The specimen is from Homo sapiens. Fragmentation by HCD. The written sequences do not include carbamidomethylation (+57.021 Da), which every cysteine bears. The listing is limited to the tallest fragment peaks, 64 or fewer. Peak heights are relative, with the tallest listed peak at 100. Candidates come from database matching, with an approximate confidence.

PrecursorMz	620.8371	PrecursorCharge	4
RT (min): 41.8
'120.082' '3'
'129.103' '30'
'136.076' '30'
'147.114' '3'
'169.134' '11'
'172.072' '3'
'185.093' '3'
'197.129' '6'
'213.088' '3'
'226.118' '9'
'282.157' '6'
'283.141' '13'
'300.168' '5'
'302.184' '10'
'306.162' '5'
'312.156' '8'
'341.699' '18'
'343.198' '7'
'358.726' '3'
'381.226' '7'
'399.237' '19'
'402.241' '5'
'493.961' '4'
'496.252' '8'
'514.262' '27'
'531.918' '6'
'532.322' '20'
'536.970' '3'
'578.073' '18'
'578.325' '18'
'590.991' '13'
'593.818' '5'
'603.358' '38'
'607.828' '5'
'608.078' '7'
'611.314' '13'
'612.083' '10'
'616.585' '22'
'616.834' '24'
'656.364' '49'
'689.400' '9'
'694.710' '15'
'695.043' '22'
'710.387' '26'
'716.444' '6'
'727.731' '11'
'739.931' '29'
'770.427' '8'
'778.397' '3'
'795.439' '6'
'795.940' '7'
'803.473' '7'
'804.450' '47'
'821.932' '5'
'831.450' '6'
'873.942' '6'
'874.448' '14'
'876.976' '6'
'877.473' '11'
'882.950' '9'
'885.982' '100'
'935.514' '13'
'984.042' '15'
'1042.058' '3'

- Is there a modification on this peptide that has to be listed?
  No, none.

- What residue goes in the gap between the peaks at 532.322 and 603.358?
  Here the gap is 71.036, a match for alanine (A) with its residue mass of 71.037.

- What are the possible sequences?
    GNKVDPVYETLRFGTSLAQRTK, probability 0.99

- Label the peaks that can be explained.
  120.082 -> imm F, 129.103 -> y1-18, 136.076 -> imm Y, 147.114 -> y1, 169.134 -> PV-28 internal, 172.072 -> b2, 185.093 -> DP-28 internal, 197.129 -> PV internal, 213.088 -> DP internal, 282.157 -> b3-18, 283.141 -> b3-17, 300.168 -> b3, 302.184 -> y5^2+, 306.162 -> b6^2+, 312.156 -> VDP internal, 343.198 -> KVD internal, 358.726 -> y6^2+, 381.226 -> b4-18, 399.237 -> b4, 402.241 -> y7^2+, 496.252 -> b5-18, 514.262 -> b5, 532.322 -> y4, 578.073 -> y20^4+, 578.325 -> y20^4+ isotope, 590.991 -> y15^3+, 603.358 -> y5, 611.314 -> b6, 616.585 -> prec-17^4+, 616.834 -> prec-17^4+ isotope, 656.364 -> y17^3+, 689.400 -> y12^2+, 694.710 -> y18^3+, 695.043 -> y18^3+ isotope, 710.387 -> b7, 716.444 -> y6, 727.731 -> y19^3+, 739.931 -> y13^2+, 770.427 -> y20^3+, 795.439 -> y14-18^2+, 795.940 -> y14-17^2+, 803.473 -> y7, 804.450 -> y14^2+, 873.942 -> b16-18^2+, 874.448 -> b16-17^2+, 876.976 -> y15-18^2+, 877.473 -> y15-17^2+, 882.950 -> b16^2+, 885.982 -> y15^2+, 935.514 -> y16^2+, 984.042 -> y17^2+